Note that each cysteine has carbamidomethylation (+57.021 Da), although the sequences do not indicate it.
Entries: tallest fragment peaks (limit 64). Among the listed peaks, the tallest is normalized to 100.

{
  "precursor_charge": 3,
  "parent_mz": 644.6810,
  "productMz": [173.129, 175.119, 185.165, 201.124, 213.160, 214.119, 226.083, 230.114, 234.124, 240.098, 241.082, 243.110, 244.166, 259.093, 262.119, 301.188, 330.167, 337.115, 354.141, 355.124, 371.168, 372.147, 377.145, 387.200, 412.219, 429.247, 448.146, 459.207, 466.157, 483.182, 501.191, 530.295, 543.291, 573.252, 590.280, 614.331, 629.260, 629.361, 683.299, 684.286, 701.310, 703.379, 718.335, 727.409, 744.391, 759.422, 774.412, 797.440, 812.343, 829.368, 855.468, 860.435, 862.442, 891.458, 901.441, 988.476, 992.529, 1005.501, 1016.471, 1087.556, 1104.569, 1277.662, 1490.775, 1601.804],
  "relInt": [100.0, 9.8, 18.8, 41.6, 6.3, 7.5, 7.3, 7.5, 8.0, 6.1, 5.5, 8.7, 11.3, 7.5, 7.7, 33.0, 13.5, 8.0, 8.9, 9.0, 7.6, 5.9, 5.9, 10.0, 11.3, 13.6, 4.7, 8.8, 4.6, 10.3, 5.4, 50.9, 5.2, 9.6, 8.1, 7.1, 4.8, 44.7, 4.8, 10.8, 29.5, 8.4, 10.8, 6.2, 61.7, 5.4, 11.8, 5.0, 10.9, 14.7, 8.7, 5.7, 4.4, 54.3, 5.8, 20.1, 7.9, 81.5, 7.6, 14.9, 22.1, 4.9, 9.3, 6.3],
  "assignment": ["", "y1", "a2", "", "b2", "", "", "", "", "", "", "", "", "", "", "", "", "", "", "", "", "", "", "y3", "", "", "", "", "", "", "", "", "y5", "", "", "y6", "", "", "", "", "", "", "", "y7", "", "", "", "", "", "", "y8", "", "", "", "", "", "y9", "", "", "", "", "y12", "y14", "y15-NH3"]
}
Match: VITQNVDGLHQLAGVPDR
Assignment confidence: fairly high
Close rivals: none in contention
PTMs: none | Elemental formula: C83H138N26O27 | Calculated monoisotopic mass: 1931.0225 Da | Precursor mass error: -0.7 ppm | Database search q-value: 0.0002 | From protein: protein acetyllysine N-acetyltransferase (cobB2, A0ABY3YWA5) | Residues: 102-119 | Organism: Streptomyces rimosus | Neutral mass: 1931.021 Da | Residues the ladder does not order: V1-I2, T3-Q4, N5-V6, D7-L9, G14-V15, P16-D17

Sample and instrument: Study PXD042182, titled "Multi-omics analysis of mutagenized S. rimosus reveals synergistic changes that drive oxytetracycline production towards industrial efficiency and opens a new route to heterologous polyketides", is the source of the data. Sample from Streptomyces rimosus subsp. rimosus. Recorded for this sample: material: cells. Protease: trypsin. Mass spectrometer: Q Exactive HF. The software merged each recognised isotope cluster into one peak at charge 1.